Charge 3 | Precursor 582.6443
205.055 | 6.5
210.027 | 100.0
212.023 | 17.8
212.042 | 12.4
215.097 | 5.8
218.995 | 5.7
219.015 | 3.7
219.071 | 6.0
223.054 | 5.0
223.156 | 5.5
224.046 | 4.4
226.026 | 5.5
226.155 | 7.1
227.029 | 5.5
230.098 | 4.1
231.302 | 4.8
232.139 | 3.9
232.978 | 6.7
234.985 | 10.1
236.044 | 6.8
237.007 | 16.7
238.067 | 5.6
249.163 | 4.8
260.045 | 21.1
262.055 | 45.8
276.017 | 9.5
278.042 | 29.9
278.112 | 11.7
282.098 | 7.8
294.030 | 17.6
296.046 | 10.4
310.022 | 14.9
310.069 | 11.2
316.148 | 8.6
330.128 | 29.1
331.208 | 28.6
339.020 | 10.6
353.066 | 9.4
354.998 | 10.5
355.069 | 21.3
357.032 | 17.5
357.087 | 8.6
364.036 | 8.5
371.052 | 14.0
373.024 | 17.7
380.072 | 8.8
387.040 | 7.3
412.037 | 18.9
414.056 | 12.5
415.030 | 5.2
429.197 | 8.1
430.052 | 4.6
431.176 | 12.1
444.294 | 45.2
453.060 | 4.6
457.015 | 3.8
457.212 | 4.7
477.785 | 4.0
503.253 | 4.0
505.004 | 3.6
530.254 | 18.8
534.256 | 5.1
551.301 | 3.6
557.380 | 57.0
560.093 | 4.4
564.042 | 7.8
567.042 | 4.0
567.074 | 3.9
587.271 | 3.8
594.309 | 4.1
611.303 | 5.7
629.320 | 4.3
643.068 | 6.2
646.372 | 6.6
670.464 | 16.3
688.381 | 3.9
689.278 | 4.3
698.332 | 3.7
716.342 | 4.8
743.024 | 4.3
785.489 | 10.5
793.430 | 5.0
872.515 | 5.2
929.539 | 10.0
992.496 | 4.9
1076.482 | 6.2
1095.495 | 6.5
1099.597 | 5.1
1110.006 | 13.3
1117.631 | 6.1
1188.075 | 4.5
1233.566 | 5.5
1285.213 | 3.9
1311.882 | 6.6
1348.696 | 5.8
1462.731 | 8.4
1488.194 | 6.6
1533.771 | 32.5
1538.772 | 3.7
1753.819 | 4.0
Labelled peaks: 232.139 (y2), 316.148 (b3), 330.128 (internal-VDD), 331.208 (y3), 429.197 (internal-VDDV), 431.176 (b4), 444.294 (y4), 530.254 (b5), 557.380 (y5), 611.303 (b6-18), 629.320 (b6), 670.464 (y6), 698.332 (b7-18), 716.342 (b7), 785.489 (y7), 872.515 (y8), 929.539 (y9), 1076.482 (b11), 1099.597 (y11-18), 1117.631 (y11)
Top candidate: TVDDVVSTGSDIIIVGR
Est. probability: 0.90
Elemental formula: C74H128N20O28
Calculated monoisotopic mass: 1744.9207 Da
Mass error: -5.5 ppm
Matched intensity: 26%
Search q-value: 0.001
Residues the ladder does not order: T1-D3, G16-R17

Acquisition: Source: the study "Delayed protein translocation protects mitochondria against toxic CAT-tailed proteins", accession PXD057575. The sample comes from Saccharomyces cerevisiae. Sample conditions: material: cells; treatment: GFP-Trap pull-down of NS-mtGFP; medium: SLac-Ura with 0.5% galactose; time: 20 h growth; extract: on-bead tryptic digest. The sample was digested using trypsin. The measurements were made on impact II. Note that fragments of known charge are reported as if singly charged.